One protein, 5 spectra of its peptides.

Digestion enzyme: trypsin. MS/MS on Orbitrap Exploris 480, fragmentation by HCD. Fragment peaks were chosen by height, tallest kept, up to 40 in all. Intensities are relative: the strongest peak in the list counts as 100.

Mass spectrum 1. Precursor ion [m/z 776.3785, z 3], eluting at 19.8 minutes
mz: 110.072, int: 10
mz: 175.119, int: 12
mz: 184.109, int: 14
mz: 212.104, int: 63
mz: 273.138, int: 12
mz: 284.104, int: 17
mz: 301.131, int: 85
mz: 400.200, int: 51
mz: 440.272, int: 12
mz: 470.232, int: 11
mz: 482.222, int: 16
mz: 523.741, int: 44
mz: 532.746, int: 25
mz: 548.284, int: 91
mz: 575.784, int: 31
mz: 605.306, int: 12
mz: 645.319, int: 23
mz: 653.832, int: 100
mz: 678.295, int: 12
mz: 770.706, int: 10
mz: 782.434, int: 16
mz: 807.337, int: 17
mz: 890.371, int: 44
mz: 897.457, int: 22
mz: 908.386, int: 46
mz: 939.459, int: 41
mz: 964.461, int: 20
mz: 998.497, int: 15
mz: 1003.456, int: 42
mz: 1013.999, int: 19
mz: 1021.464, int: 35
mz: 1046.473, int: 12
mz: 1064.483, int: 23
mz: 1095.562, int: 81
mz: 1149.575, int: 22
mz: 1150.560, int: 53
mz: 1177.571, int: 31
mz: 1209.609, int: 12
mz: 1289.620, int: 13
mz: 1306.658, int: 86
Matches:
1. YHVYDETIPNPTDENVHKGV	confident
Labelled peaks:
y_4 440.272
y_7 +ENV 782.434
y_8 +D 897.457
y_9 +T 998.497
y_10 +P 1095.562
y_10++ 548.284
y_11 +N 1209.609
y_11++ 605.306
y_12 +P 1306.658
y_12++ 653.832
y_17++ 964.461
y_18++ +V 1013.999
b_2 +YH 301.131
b_3 +V 400.200
b_5 +YD 678.295
b_6 +E 807.337
b_7 +T 908.386
b_8 +I 1021.464
y_12-NH3 1289.620
y_12-NH3++ 645.319
b_7-H2O 890.371
b_8-H2O 1003.456
a_2 273.138
prec-NH3+++ 770.706
int(PN-CO) 184.109
int(PN) 212.104
imm(H) 110.072

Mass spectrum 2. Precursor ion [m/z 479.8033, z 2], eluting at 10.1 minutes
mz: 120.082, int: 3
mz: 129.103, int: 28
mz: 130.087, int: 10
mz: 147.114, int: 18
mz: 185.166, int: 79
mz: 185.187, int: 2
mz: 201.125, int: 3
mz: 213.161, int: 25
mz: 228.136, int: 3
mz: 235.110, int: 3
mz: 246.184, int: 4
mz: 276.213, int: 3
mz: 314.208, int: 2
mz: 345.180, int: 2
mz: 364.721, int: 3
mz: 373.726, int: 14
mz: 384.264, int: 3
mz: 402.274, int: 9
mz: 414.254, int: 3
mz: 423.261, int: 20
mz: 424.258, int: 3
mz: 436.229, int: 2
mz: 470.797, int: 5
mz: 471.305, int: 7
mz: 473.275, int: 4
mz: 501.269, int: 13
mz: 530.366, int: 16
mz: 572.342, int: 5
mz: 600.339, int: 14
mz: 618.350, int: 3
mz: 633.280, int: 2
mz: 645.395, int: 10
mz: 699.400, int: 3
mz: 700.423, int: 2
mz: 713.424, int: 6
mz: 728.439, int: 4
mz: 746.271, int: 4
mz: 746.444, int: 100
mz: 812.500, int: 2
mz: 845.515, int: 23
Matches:
1. IVTDKGVVK	confident
Labelled peaks:
y_1 +K 147.114
y_2 +V 246.184
y_4 +GV 402.274
y_5 +K 530.366
y_6 +D 645.395
y_7 +T 746.444
y_7++ 373.726
y_8 +V 845.515
y_8++ 423.261
b_2 +IV 213.161
b_3 +T 314.208
b_7 713.424
b_8 +V 812.500
y_1-H2O 129.103
y_1-NH3 130.087
y_4-H2O 384.264
y_7-H2O 728.439
y_7-H2O++ 364.721
y_8-H2O++ 414.254
a_2 185.166
prec-H2O++ 470.797
int(VT) 201.125
int(TDK) 345.180

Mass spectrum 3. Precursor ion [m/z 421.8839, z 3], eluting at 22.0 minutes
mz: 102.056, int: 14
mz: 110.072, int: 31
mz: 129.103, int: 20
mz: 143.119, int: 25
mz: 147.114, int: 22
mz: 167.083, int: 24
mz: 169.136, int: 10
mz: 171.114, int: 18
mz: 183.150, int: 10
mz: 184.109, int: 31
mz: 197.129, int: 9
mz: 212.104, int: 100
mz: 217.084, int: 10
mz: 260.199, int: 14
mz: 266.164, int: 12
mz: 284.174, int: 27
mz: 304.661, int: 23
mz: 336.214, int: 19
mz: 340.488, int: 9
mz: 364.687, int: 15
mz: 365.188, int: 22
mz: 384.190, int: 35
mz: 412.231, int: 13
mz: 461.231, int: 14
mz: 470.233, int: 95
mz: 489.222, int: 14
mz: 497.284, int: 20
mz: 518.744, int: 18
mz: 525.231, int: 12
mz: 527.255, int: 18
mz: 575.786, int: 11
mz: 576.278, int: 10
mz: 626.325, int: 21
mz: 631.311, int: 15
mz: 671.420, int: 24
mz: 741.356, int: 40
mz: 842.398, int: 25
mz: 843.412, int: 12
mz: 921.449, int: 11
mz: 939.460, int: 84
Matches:
1. IPNPTDENVHK	confident
Labelled peaks:
y_1 +K 147.114
y_2 +H 284.174
y_4 +NV 497.284
y_5 +E 626.325
y_6 +D 741.356
y_7 +T 842.398
y_8 +P 939.460
y_8++ 470.233
y_9++ +N 527.255
y_10++ +P 575.786
y_10+++ 384.190
y_1-H2O 129.103
y_2-H2O 266.164
y_5-H2O++ 304.661
y_8-H2O 921.449
y_8-H2O++ 461.231
y_9-NH3++ 518.744
a_2 183.150
int(PN-CO) 184.109
int(PN) 212.104
int(TD) 217.084
int(PNPTD) 525.231
imm(E) 102.056
imm(H) 110.072

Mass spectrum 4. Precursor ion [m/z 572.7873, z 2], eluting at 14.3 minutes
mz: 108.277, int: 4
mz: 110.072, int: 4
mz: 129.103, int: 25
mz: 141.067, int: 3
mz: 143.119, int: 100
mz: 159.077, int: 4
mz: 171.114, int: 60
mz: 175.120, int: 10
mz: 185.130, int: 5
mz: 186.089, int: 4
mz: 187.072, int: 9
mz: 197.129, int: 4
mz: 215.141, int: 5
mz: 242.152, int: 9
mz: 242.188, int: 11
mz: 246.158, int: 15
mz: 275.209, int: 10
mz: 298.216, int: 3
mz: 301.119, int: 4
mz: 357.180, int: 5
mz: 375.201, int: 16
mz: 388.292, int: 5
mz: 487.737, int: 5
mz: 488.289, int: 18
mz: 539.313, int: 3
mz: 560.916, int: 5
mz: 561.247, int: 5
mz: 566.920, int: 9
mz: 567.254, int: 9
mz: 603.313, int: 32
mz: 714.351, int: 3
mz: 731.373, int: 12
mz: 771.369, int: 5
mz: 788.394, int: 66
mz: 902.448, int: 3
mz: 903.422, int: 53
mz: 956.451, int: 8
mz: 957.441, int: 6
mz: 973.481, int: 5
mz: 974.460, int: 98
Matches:
1. AVAN[Deamidated]GQDIEAR	confident
Labelled peaks:
y_1 +R 175.120
y_2 +A 246.158
y_3 +E 375.201
y_4 +I 488.289
y_5 +D 603.313
y_6 +Q 731.373
y_7 +G 788.394
y_8 +N[Deamidated] 903.422
y_9 +A 974.460
y_9++ 487.737
b_2 +AV 171.114
b_3 +A 242.152
b_4 +N[Deamidated] 357.180
y_6-NH3 714.351
y_7-NH3 771.369
y_9-H2O 956.451
y_9-NH3 957.441
a_2 143.119
int(AN[Deamidated]-CO) 159.077
int(GQ) 186.089
int(AN[Deamidated]) 187.072
int(N[Deamidated]GQ) 301.119

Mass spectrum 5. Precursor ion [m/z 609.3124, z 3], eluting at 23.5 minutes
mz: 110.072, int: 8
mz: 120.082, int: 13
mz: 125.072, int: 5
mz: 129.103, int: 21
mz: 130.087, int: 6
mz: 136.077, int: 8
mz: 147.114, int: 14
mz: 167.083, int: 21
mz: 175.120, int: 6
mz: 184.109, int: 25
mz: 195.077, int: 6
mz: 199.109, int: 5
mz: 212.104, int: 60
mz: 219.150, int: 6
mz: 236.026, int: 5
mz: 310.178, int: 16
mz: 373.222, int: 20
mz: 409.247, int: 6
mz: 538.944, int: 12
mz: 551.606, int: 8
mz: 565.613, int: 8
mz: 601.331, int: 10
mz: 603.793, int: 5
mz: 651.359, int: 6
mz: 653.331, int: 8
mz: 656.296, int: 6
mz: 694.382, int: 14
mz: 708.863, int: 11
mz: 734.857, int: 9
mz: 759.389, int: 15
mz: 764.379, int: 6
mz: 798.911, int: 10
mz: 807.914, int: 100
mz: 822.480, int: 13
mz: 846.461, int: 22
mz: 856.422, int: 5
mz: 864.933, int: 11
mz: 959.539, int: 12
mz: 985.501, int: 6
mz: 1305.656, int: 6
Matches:
1. PNPTDENVHKGVEVYK	confident
Labelled peaks:
y_1 +K 147.114
y_2 +Y 310.178
y_3 +V 409.247
y_6 +GVE 694.382
y_7 +K 822.480
y_8 +H 959.539
y_12++ 708.863
y_13++ +T 759.389
y_14++ +P 807.914
y_14+++ 538.944
y_15++ +N 864.933
b_2 +PN 212.104
y_1-H2O 129.103
y_1-NH3 130.087
y_14-H2O++ 798.911
y_15-NH3++ 856.422
b_2-NH3 195.077
a_2 184.109
int(PT) 199.109
int(PTDENV) 656.296
imm(H) 110.072
imm(Y) 136.077

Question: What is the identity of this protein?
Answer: L-threonine dehydrogenase (C3Y92_00550, A0A4P6HFU0, Solidesulfovibrio carbinolicus).

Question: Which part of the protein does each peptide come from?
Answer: IVTDKGVVK (40-48), YHVYDETIPNPTDENVHKGV (66-85), IPNPTDENVHK (73-83), PNPTDENVHKGVEVYK (74-89), AVANGQDIEAR (234-244).

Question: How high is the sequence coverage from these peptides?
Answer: 11% coverage, from 44 of 393 residues.